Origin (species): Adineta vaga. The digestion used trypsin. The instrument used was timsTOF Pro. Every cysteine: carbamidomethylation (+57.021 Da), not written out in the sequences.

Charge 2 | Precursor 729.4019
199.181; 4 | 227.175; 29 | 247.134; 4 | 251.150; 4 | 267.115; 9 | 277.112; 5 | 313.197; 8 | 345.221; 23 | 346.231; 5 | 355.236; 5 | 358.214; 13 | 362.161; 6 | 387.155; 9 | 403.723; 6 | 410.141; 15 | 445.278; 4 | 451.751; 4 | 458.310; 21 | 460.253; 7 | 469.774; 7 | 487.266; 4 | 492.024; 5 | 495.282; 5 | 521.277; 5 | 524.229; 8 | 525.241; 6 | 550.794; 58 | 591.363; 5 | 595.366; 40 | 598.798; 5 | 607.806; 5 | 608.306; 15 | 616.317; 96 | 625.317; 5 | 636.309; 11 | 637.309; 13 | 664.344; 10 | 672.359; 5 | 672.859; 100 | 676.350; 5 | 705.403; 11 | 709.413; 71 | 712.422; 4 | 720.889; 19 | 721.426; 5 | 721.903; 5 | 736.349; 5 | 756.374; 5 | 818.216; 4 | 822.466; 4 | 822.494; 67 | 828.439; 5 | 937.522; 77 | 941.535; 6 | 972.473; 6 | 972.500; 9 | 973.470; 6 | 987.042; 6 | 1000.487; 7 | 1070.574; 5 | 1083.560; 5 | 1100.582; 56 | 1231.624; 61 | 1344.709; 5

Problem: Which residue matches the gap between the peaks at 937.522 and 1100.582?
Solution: The distance between the peaks is 163.060, which fits the residue mass of tyrosine (Y), 163.063.

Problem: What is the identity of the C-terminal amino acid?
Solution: That is arginine (R).

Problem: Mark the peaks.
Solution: y3 +LGR at 345.221, y4 +L at 458.310, y5 +H at 595.366, y6 +N at 709.413, y7 +L at 822.494, y8 +D at 937.522, y9 +Y at 1100.582, y9++ at 550.794, y10 +M at 1231.624, y10++ at 616.317, y11 +L at 1344.709, y11++ at 672.859, b2 +IL at 227.175, b3 +M at 358.214, b4 +Y at 521.277, b5 +D at 636.309, b8 +LNH at 1000.487, y8-H2O++ at 460.253, y9-NH3 at 1083.560, y10-NH3++ at 607.806, y11-NH3++ at 664.344, a2 at 199.181, a5 at 608.306, a8 at 972.500, precursor-NH3++ at 720.889, internal-HL at 251.150

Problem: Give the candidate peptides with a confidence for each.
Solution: ILMYDLNHLLGR
Confidence: near certain, 99%

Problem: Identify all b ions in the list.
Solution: b2, b3, b4, b5 and b8.